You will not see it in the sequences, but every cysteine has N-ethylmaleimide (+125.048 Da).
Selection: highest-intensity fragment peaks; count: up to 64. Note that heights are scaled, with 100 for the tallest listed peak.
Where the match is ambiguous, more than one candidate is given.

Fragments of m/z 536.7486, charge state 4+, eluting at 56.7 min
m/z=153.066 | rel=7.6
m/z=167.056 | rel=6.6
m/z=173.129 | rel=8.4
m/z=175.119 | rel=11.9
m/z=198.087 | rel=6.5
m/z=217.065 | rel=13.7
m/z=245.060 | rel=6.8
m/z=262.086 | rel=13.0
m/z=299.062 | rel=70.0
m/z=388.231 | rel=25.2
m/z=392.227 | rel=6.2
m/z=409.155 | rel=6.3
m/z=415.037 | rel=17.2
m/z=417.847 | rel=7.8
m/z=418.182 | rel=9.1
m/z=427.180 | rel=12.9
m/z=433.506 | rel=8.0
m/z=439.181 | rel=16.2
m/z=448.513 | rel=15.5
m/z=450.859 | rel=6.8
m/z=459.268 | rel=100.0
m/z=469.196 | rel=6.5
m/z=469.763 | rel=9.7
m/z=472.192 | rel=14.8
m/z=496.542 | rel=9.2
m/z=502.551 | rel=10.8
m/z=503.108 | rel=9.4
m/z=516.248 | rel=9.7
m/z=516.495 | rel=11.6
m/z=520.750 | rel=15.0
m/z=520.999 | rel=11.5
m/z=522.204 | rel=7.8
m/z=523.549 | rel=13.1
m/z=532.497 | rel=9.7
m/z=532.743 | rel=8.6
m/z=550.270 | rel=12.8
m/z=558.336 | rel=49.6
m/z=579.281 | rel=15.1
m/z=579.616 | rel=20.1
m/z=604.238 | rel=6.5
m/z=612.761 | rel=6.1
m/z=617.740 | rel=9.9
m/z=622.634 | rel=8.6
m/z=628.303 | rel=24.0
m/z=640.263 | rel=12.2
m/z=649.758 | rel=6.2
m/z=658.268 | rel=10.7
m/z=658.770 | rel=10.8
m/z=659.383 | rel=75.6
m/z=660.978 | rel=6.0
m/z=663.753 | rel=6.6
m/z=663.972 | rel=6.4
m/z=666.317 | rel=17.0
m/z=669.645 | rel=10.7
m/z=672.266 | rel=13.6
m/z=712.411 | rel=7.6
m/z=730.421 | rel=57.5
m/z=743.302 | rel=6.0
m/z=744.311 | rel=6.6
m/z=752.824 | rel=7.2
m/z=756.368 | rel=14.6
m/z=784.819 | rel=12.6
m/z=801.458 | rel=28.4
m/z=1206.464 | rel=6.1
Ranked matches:
1. M(+15.99)NFSHGSHEYHAATVANVR [99%]
Chemical formula: C91H134N30O29S
Precursor error: -0.0 ppm
Bonds covered: 14 of 18
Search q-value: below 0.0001
From protein: Pyruvate kinase (Pyk, O62619)
Organism: Drosophila melanogaster
Order taken from the database: G6-E9, N17-V18
Fragment assignments: y4 (459.268), y6 (659.383), y7 (730.421), y5 (558.336), y8 (801.458), y3 (388.231), y17^3 (628.303), y16^3 iso1 (579.616), y18^3 (666.317), b11^3 (448.513), y16^3 (579.281), precursor-64^4 (520.750), b12^3 (472.192), y14^2 (756.368), b11^2 (672.266), b2 (262.086), y15^3 (550.270), b14-18^2 (784.819), y1 (175.119), precursor-64^4 iso1 (520.999), y9^2 (469.763), precursor-17^4 (532.497), precursor-17^4 iso1 (532.743), b9^2 (522.204), y7-18 (712.411), b2-17 (245.060), b11-17^2 (663.753), b2-64 (198.087), b3 (409.155), y8-18^2 (392.227), b10 (1206.464), b13^2 (743.302)

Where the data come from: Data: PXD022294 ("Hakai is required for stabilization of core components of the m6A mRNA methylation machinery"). Sampled organism(s): Drosophila melanogaster. The sample: strain: S2R+; material: cells; genotype: control knockdown (lacZ dsRNA). Digest: trypsin. Precursors were fragmented using HCD; instrument: Q Exactive Plus.